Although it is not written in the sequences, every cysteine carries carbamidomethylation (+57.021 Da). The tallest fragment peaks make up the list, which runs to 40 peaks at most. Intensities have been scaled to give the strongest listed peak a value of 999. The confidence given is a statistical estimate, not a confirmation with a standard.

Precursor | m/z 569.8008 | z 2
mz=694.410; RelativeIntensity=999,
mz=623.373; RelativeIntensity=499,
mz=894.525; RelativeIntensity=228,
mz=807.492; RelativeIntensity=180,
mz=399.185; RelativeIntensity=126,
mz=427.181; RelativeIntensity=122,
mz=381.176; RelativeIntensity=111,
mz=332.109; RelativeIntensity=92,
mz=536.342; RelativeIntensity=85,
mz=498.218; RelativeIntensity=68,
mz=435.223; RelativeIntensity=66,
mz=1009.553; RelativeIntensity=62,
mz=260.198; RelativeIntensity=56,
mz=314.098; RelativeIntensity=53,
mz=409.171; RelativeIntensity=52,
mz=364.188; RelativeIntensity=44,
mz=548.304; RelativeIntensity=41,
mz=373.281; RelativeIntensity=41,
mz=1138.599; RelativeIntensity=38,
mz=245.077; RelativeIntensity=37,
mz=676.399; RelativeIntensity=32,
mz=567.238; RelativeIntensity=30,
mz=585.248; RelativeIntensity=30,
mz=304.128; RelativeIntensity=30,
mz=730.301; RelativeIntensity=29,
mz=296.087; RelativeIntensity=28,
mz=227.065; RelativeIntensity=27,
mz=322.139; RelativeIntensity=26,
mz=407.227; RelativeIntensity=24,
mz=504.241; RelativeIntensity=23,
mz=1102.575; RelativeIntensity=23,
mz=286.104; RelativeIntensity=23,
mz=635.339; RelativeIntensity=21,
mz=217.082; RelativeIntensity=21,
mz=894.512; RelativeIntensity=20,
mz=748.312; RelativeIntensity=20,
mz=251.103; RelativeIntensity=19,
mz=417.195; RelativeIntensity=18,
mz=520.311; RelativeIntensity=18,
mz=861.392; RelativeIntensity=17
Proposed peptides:
- EDSLASYILK (prob. 0.75)
- EDSLASYLLK (prob. 0.20)
Precursor neutral mass: 1137.587 Da
Marked peaks for the leading candidate:
217.082,a2+
227.065,b2-H2O+
245.077,b2+
251.103,internal SY
260.198,y2+
304.128,internal ASY-H2O
314.098,b3-H2O+
322.139,internal ASY
332.109,b3+
364.188,internal SYI
373.281,y3+
427.181,b4-H2O+
435.223,internal LASY
498.218,b5-H2O+
536.342,y4+
585.248,b6-H2O+
623.373,y5+
676.399,y6-H2O+
694.410,y6+
748.312,b7-H2O+
807.492,y7+
861.392,b8-H2O+
894.525,y8+
1009.553,y9+
1138.599,prec+

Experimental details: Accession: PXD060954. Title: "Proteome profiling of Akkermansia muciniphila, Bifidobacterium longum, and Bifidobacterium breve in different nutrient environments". The analysed material came from Akkermansia muciniphila ATCC BAA-835. The study asks how glycans shape growth and protein expression of Akkermansia muciniphila, Bifidobacterium breve and Bifidobacterium longum in monoculture and pairwise co-culture. Cultures were grown anaerobically for 24 h in BHI base medium alone or with glucose + N-acetylglucosamine, mucin or arabinoxylan, with three biological replicates each, and analysed by label-free proteomics. Experimental condition: strain: ATCC BAA-835; treatment: monoculture; medium: BHI base medium; material: cell pellet; time: 24 h. Protease used: trypsin. MS used: timsTOF Pro.